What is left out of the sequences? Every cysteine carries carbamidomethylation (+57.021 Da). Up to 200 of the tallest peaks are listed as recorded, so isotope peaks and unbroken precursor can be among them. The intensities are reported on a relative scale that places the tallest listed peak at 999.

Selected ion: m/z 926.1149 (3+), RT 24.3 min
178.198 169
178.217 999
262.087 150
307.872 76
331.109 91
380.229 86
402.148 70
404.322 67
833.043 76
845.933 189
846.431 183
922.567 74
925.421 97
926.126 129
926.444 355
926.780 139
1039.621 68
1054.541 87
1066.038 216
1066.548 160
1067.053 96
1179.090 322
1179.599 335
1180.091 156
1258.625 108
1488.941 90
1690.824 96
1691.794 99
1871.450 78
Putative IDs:
1) TCSAPEPSQKPPGKPCPGPAYEHRK, probability 0.60
2) anything else, probability 0.40
Observed mass: 2775.323 Da
Fragment ions:
| m/z | ion |
|---|---|
| 262.087 | b2+ |
| 331.109 | b3-H2O+ |
| 380.229 | KPPG internal |
| 402.148 | b4-H2O+ |
| 845.933 | y15++ |
| 846.431 | y15++ isotope |
| 1054.541 | y9+ |
| 1066.038 | y19++ |
| 1066.548 | y19++ isotope |
| 1067.053 | y19++ 2nd isotope |
| 1179.090 | y21++ |
| 1179.599 | y21++ isotope |
| 1180.091 | y21++ 2nd isotope |
| 1690.824 | y15+ |

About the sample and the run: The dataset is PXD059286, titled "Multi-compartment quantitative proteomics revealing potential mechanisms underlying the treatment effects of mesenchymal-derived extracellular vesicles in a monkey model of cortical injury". Organism of origin: Macaca mulatta. Sample details: material: depleted plasma; health: cortical injury of primary motor cortex; time: 14 days after injury (before second infusion). The protease used was trypsin. Which instrument and fragmentation? Orbitrap Fusion Lumos and HCD.